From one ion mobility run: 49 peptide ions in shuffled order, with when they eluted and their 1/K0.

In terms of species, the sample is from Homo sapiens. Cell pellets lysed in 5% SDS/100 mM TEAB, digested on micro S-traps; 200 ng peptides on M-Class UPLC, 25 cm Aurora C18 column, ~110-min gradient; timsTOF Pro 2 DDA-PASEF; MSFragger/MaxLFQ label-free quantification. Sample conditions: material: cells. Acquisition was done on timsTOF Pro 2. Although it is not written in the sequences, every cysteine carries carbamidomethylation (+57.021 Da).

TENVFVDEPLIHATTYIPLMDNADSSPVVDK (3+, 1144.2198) RT 107.5 min; 1/K0 = 1.099
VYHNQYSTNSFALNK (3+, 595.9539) RT 52.8 min; 1/K0 = 0.793
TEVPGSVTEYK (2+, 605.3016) RT 49.1 min; 1/K0 = 0.879
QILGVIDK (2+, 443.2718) RT 58.9 min; 1/K0 = 0.785
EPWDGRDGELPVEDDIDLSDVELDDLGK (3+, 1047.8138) RT 105.8 min; 1/K0 = 1.020
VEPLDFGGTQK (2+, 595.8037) RT 60.5 min; 1/K0 = 0.880
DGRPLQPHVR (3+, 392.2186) RT 13.9 min; 1/K0 = 0.719
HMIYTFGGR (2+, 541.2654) RT 50.2 min; 1/K0 = 0.856
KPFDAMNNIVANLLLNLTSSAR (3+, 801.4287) RT 118.2 min; 1/K0 = 0.969
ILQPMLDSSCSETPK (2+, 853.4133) RT 66.0 min; 1/K0 = 1.065
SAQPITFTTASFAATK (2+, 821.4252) RT 80.1 min; 1/K0 = 1.031
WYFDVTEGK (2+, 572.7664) RT 81.3 min; 1/K0 = 0.856
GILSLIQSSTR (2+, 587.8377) RT 88.5 min; 1/K0 = 0.884
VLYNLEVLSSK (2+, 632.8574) RT 83.0 min; 1/K0 = 0.953
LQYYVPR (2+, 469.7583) RT 53.8 min; 1/K0 = 0.803
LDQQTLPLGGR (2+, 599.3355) RT 57.7 min; 1/K0 = 0.887
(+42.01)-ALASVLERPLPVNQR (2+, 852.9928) RT 96.2 min; 1/K0 = 1.121
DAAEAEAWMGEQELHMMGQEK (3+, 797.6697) RT 94.3 min; 1/K0 = 0.951
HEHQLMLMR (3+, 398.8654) RT 40.8 min; 1/K0 = 0.752
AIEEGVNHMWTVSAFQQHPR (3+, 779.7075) RT 75.8 min; 1/K0 = 0.988
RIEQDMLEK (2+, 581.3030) RT 40.3 min; 1/K0 = 0.891
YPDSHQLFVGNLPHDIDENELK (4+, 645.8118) RT 87.4 min; 1/K0 = 0.905
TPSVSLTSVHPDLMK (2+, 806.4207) RT 73.4 min; 1/K0 = 1.077
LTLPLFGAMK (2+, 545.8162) RT 99.2 min; 1/K0 = 0.849
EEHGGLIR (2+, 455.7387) RT 13.1 min; 1/K0 = 0.775
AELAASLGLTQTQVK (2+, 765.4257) RT 75.4 min; 1/K0 = 1.080
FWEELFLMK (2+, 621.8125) RT 106.6 min; 1/K0 = 0.914
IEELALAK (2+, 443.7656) RT 53.7 min; 1/K0 = 0.780
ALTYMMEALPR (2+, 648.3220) RT 86.9 min; 1/K0 = 0.918
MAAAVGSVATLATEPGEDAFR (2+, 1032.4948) RT 91.1 min; 1/K0 = 1.159
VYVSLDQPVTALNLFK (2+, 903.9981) RT 106.1 min; 1/K0 = 1.104
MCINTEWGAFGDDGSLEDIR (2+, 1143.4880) RT 100.3 min; 1/K0 = 1.206
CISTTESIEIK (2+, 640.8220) RT 57.0 min; 1/K0 = 0.922
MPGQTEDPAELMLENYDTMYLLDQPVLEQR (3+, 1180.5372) RT 114.6 min; 1/K0 = 1.105
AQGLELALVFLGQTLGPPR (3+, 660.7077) RT 116.1 min; 1/K0 = 0.960
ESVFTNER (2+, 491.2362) RT 38.8 min; 1/K0 = 0.796
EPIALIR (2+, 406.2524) RT 61.9 min; 1/K0 = 0.748
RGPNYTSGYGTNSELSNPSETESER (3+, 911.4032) RT 54.4 min; 1/K0 = 0.956
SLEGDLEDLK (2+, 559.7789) RT 75.3 min; 1/K0 = 0.872
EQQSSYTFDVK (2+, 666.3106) RT 53.9 min; 1/K0 = 0.916
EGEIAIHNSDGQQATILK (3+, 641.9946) RT 57.9 min; 1/K0 = 0.847
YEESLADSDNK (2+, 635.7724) RT 38.3 min; 1/K0 = 0.911
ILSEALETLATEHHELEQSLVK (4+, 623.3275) RT 97.0 min; 1/K0 = 0.877
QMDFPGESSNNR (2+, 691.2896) RT 48.7 min; 1/K0 = 0.930
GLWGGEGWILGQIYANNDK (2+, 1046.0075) RT 108.4 min; 1/K0 = 1.163
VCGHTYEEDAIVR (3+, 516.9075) RT 45.5 min; 1/K0 = 0.780
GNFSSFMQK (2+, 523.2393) RT 57.3 min; 1/K0 = 0.819
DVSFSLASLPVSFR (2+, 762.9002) RT 106.9 min; 1/K0 = 0.988
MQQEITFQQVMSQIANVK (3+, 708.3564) RT 107.0 min; 1/K0 = 0.944